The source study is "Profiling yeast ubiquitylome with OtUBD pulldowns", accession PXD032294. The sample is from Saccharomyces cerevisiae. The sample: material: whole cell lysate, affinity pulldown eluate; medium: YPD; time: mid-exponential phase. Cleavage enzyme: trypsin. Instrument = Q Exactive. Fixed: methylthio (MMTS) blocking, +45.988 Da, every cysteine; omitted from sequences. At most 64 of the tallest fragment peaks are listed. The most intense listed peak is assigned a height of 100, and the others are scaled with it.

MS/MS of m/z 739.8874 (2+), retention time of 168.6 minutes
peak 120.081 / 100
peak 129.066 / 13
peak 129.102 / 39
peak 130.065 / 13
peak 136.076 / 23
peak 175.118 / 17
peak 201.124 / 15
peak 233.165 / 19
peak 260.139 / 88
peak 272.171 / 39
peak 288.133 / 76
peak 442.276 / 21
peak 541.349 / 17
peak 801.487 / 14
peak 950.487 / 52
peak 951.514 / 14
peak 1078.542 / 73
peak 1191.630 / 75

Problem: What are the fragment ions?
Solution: 175.118 (y1); 272.171 (y2); 442.276 (y4); 541.349 (y5); 801.487 (y7); 950.487 (y8); 1078.542 (y9); 1191.630 (y10); 288.133 (b2); 260.139 (a2); 120.081 (imm F)

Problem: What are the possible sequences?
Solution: TWLQCFLVGIPR, 99%

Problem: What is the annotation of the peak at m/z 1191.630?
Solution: The peak at m/z 1191.630 is the ion y10, which here means the last 10 residues (LQCFLVGIPR), charge 1+.

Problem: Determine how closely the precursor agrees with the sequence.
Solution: Since the calculated m/z is 739.8860, the error works out to +1.9 ppm.